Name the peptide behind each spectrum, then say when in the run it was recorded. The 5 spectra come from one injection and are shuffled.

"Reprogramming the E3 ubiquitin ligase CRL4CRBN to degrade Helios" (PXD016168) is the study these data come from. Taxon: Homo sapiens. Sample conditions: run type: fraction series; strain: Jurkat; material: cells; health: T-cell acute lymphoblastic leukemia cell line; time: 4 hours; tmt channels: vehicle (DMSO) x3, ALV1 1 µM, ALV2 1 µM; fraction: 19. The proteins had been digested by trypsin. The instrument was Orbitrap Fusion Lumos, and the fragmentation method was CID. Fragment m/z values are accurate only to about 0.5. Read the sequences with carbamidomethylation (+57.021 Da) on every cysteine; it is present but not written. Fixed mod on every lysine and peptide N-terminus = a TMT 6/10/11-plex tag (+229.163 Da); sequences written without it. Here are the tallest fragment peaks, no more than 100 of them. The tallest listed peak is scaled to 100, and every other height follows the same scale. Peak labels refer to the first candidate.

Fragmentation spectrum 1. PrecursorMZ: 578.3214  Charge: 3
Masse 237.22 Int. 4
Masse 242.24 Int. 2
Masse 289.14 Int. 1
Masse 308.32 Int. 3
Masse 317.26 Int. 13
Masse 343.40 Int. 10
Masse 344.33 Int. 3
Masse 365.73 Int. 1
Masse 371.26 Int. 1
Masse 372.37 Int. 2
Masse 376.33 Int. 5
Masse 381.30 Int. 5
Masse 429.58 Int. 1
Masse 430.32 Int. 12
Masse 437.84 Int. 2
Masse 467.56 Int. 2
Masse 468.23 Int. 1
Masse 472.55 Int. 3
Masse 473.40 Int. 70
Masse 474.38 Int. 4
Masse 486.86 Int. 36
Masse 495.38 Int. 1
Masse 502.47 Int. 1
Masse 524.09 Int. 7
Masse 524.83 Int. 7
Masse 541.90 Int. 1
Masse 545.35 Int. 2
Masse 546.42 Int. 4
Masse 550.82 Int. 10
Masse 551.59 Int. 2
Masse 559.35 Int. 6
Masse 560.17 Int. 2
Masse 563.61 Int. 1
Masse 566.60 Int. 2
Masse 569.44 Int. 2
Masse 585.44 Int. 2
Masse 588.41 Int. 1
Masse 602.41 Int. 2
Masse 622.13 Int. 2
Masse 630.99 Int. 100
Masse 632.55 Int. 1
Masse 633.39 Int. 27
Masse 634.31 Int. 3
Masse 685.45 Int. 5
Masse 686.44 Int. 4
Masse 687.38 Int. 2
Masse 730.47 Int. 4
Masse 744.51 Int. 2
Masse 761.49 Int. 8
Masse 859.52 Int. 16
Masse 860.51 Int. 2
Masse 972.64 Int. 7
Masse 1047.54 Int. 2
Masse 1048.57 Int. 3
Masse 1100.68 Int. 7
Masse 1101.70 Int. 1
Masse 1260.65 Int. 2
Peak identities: 376.33 y1 +K; 473.40 y2 +P; 237.22 y2++; 633.39 y3 +C; 317.26 y3++; 761.49 y4 +Q; 381.30 y4++; 437.84 y5++ +L; 566.60 y7++ +QE; 343.40 b1 +I; 602.41 b3 +CV; 730.47 b4 +Q; 859.52 b5 +E; 430.32 b5++; 972.64 b6 +L; 486.86 b6++; 1100.68 b7 +Q; 550.82 b7++; 1260.65 b8 +C; 630.99 b8++; 474.38 y2 isotope; 634.31 y3 isotope; 860.51 b5 isotope; 1101.70 b7 isotope
Possible peptides:
1. ICVQELQCPK (prob. 0.99)
tR = 103.4 min

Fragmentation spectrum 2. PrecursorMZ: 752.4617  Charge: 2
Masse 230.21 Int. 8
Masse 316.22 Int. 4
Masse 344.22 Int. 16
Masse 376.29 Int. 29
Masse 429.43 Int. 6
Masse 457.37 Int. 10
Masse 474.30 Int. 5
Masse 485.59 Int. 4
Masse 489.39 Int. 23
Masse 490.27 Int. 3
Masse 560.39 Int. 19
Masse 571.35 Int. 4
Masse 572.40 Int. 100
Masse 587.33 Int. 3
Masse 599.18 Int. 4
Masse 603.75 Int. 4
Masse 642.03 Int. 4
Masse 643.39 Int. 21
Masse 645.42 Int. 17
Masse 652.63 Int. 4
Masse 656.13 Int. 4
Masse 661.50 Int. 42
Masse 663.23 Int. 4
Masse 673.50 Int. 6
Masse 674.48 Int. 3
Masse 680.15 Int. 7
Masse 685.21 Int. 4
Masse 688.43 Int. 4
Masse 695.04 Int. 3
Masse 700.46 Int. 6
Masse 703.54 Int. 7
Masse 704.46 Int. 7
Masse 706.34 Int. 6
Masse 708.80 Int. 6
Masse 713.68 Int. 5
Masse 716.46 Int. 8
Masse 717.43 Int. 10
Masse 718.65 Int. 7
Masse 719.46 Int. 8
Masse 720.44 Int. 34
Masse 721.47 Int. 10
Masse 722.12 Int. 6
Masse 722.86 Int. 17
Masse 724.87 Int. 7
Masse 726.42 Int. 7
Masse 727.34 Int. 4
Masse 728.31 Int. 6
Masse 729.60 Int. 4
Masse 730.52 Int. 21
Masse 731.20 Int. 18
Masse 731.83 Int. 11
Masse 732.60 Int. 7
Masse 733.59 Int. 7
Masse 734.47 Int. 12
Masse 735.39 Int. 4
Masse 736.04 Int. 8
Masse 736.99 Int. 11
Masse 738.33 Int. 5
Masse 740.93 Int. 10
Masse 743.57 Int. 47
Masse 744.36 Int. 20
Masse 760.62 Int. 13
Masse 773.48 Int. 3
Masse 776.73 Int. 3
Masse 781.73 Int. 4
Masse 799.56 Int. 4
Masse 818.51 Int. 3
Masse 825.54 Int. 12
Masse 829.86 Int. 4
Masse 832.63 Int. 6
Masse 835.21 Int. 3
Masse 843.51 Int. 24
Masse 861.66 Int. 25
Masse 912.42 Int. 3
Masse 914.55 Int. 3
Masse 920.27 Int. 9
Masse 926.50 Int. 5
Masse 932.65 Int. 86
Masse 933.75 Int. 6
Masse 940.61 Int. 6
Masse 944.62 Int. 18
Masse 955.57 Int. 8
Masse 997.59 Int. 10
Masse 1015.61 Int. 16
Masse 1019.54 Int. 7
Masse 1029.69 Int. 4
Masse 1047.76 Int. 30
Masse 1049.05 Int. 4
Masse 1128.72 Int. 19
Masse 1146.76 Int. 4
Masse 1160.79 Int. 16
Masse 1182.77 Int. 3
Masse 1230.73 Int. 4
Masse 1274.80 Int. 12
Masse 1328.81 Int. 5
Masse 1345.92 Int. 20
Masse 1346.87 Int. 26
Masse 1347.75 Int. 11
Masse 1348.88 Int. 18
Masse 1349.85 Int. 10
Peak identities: 376.29 y1 +K; 489.39 y2 +L; 560.39 y3 +A; 661.50 y4 +T; 760.62 y5 +V; 861.66 y6 +T; 932.65 y7 +A; 1047.76 y8 +D; 1160.79 y9 +L; 344.22 b1 +N; 457.37 b2 +L; 572.40 b3 +D; 643.39 b4 +A; 843.51 b6 +TV; 944.62 b7 +T; 1015.61 b8 +A; 1128.72 b9 +L; 914.55 y7-H2O; 1029.69 y8-H2O; 726.42 b5-H2O; 825.54 b6-H2O; 926.50 b7-H2O; 997.59 b8-H2O; 316.22 a1; 429.43 a2; 716.46 a5; 743.57 p-H2O++; 490.27 y2 isotope; 933.75 y7 isotope
Possible peptides:
1. NLDATVTALK (prob. 0.99)
tR = 116.3 min

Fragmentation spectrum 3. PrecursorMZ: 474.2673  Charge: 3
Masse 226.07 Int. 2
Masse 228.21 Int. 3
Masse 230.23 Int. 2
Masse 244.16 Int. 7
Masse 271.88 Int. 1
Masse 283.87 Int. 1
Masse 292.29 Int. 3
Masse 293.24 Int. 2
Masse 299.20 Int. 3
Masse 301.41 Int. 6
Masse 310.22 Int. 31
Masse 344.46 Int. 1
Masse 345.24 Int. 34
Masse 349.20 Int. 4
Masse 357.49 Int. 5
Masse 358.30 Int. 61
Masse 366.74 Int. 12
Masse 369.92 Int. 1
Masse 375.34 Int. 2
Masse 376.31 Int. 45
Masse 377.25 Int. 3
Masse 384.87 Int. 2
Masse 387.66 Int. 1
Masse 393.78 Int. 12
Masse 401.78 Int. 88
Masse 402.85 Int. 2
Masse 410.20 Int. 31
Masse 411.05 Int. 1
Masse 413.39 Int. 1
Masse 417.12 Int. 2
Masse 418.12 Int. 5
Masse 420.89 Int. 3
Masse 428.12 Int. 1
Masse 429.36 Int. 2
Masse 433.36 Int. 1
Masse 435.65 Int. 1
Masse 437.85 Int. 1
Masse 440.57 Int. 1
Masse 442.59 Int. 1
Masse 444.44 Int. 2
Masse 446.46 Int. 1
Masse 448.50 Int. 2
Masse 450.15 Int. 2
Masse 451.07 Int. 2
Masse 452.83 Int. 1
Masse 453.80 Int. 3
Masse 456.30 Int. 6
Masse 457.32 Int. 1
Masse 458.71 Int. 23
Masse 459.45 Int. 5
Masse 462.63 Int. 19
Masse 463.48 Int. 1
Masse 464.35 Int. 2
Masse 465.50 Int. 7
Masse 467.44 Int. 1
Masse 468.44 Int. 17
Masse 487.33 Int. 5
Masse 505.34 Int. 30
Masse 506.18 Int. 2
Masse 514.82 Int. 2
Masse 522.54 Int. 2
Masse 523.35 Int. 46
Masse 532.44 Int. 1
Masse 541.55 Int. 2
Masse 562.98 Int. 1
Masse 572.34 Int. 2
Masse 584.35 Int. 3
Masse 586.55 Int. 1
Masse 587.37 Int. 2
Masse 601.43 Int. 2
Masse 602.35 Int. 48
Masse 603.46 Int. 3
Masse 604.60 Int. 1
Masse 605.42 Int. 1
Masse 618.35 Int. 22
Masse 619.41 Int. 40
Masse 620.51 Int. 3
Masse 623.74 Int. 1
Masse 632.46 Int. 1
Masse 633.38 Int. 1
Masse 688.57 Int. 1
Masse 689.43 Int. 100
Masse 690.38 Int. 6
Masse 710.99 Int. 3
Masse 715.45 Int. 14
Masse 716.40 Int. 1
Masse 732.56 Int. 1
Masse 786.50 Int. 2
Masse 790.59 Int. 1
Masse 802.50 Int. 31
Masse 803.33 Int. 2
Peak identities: 376.31 y1 +K; 505.34 y2 +E; 619.41 y3 +N; 366.74 y4++ +L; 618.35 b4; 689.43 b5 +A; 345.24 b5++; 802.50 b6 +L; 401.78 b6++; 523.35 b8++ +NE; 358.30 y1-H2O; 601.43 y3-H2O; 602.35 y3-NH3; 715.45 y4-NH3; 786.50 y5-NH3; 458.71 b7++ or y6-H2O++; 377.25 y1 isotope; 506.18 y2 isotope; 603.46 y3-NH3 isotope; 620.51 y3 isotope; 690.38 b5 isotope; 716.40 y4-NH3 isotope; 803.33 b6 isotope
Possible peptides:
1. GEAMALNEK (prob. 0.99)
tR = 55.4 min

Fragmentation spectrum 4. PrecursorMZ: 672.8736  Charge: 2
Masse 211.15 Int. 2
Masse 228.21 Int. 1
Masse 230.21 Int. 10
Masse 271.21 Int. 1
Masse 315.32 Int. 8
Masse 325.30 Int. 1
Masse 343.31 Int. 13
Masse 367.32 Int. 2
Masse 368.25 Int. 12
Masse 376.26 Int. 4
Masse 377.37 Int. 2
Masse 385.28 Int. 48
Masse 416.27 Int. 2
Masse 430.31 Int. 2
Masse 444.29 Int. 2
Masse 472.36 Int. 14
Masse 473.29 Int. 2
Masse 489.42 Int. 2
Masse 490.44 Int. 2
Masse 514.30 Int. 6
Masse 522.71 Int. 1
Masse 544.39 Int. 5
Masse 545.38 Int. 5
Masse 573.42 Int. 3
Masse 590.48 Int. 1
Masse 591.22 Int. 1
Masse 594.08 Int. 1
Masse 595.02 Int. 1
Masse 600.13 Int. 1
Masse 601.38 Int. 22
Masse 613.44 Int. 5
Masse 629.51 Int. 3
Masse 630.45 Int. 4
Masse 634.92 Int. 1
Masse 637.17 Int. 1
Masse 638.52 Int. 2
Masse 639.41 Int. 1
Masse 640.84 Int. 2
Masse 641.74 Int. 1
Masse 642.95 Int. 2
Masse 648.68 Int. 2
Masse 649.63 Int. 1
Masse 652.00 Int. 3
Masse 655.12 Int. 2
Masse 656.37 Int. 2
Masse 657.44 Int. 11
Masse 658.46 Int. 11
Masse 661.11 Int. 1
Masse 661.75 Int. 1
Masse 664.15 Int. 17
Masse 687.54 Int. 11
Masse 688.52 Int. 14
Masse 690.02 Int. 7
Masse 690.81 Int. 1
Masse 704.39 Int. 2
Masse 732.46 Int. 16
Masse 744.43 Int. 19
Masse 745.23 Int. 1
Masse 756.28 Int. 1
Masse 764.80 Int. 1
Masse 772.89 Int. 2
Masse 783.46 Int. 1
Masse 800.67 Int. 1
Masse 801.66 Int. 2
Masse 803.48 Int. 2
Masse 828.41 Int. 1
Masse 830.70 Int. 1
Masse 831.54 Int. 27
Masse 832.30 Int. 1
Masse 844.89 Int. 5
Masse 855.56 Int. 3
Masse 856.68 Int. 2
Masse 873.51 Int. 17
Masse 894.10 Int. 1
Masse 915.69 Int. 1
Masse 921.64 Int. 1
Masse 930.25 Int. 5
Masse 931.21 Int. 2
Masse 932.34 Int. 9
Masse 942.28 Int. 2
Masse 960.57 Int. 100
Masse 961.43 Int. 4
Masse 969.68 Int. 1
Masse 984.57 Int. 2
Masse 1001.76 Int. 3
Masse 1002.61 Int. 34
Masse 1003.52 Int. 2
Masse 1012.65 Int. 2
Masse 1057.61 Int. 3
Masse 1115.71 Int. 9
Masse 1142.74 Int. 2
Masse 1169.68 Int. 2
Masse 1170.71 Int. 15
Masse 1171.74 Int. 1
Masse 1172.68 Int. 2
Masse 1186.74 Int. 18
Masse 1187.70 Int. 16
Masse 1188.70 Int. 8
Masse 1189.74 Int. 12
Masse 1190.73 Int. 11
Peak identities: 385.28 y3 +PLR; 514.30 y4 +E; 613.44 y5 +V; 744.43 y6 +M; 873.51 y7 +E; 1002.61 y8 +E; 343.31 b1 +I; 472.36 b2 +E; 601.38 b3 +E; 732.46 b4 +M; 831.54 b5 +V; 960.57 b6 +E; 1057.61 b7 +P; 1170.71 b8 +L; 368.25 y3-NH3; 855.56 y7-H2O; 984.57 y8-H2O; 315.32 a1; 573.42 a3; 1142.74 a8; 664.15 p-H2O++; 473.29 b2 isotope; 745.23 y6 isotope; 856.68 y7-H2O isotope; 961.43 b6 isotope; 1003.52 y8 isotope; 1171.74 b8 isotope
Possible peptides:
1. IEEMVEPLR (prob. 0.99)
tR = 119.0 min

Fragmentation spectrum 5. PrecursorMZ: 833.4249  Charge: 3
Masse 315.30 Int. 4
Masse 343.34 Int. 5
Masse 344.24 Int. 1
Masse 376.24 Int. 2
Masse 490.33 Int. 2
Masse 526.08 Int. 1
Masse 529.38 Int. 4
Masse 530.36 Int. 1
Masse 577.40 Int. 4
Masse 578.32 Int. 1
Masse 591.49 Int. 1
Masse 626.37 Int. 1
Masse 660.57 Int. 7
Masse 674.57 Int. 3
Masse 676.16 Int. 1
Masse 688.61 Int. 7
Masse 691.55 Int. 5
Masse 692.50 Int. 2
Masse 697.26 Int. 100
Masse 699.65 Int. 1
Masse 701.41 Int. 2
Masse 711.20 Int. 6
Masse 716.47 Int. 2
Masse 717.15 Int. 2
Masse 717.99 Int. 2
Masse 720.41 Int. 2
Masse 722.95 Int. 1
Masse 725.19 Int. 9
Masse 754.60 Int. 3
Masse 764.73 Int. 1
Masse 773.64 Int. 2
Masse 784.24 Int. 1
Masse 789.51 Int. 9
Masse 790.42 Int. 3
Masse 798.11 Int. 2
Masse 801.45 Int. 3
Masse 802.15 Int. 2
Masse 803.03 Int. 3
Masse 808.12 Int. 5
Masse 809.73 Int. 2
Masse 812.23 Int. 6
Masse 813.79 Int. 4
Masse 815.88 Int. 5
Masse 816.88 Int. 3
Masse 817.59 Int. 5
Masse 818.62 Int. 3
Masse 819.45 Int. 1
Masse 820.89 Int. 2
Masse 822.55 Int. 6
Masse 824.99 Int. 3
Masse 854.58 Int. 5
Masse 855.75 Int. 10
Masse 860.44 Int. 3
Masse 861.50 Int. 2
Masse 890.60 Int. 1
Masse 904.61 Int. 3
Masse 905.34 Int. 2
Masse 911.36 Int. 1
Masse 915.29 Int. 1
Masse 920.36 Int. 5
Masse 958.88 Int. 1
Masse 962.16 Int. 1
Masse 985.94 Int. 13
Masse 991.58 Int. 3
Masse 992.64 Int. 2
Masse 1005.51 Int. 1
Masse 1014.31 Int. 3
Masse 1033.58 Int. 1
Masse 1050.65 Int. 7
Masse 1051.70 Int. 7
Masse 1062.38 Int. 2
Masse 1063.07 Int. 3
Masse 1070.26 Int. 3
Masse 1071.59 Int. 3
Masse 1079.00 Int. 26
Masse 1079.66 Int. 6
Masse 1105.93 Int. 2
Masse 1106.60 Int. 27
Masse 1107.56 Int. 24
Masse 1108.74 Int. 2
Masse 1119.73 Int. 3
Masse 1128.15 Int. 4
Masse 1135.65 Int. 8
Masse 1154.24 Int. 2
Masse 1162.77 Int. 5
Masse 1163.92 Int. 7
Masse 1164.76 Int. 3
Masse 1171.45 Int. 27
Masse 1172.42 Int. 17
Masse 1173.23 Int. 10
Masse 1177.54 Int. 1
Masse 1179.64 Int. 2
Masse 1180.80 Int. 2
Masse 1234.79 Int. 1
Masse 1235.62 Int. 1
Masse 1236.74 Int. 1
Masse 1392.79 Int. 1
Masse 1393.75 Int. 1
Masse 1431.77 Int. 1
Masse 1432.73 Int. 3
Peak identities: 577.40 y3 +SNK; 691.55 y4 +N; 854.58 y5 +Y; 1050.65 y7 +PV; 1179.64 y8 +E; 697.26 y10++ +GR; 754.60 y11++ +D; 855.75 y13++ +AM; 985.94 y15++ +ME; 1079.00 y16++ +W; 343.34 b1 +L; 529.38 b2 +W; 789.51 b4 +ME; 991.58 b6 +AM; 1106.60 b7 +D; 725.19 b10++ +GRE; 904.61 b13++ +PVY; 315.30 a1; 530.36 b2 isotope; 578.32 y3 isotope; 692.50 y4 isotope; 790.42 b4 isotope; 1107.56 b7 isotope; 1180.80 y8 isotope
Possible peptides:
1. LWMEAMDGREPVYNSNK (prob. 0.99)
tR = 145.6 min